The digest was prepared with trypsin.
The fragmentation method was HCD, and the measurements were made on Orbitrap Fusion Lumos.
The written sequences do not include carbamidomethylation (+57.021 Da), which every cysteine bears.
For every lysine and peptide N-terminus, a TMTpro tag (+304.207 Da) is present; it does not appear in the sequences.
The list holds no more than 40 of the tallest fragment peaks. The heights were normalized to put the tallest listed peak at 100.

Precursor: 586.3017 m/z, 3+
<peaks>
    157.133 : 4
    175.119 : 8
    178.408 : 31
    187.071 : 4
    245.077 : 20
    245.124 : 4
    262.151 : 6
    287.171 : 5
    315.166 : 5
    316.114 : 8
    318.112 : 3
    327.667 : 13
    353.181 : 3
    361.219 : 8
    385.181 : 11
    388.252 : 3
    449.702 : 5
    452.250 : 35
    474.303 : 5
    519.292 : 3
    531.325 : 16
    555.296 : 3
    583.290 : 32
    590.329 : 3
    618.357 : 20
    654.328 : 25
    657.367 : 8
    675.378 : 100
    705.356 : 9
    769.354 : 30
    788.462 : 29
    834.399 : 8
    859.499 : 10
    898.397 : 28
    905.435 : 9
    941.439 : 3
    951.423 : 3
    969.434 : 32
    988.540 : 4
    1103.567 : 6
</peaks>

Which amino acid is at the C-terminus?
It is arginine (R).

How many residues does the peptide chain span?
The peptide is 14 residues long.

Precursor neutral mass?
Evaluating 3 × (m/z − 1.00728) gives 1755.883 Da.

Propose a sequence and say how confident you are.
1) M[+15.9949]MADEALGSGLVSR (confidence 90%)
2) MM[+15.9949]ADEALGSGLVSR (confidence 10%)
Localization is not certain.

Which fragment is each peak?
175.119 (y(1)); 187.071 (int(AD)); 245.077 (int(DE)); 245.124 (y(2)-NH3); 262.151 (y(2)); 315.166 (int(LGSG)); 316.114 (int(ADE)); 318.112 (int(MAD)); 361.219 (y(3)); 452.250 (b(1)); 474.303 (y(4)); 519.292 (b(2)-CH4SO); 531.325 (y(5)); 555.296 (a(2)); 583.290 (b(2)); 590.329 (b(3)-CH4SO); 618.357 (y(6)); 654.328 (b(3)); 657.367 (y(7)-H2O); 675.378 (y(7)); 705.356 (b(4)-CH4SO); 769.354 (b(4)); 788.462 (y(8)); 834.399 (b(5)-CH4SO); 859.499 (y(9)); 898.397 (b(5)); 905.435 (b(6)-CH4SO); 941.439 (a(6)); 951.423 (b(6)-H2O); 969.434 (b(6)); 988.540 (y(10)); 1103.567 (y(11))

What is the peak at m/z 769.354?
The signal at m/z 769.354 is annotated b(4): the first 4 residues (MMAD), charge 1+.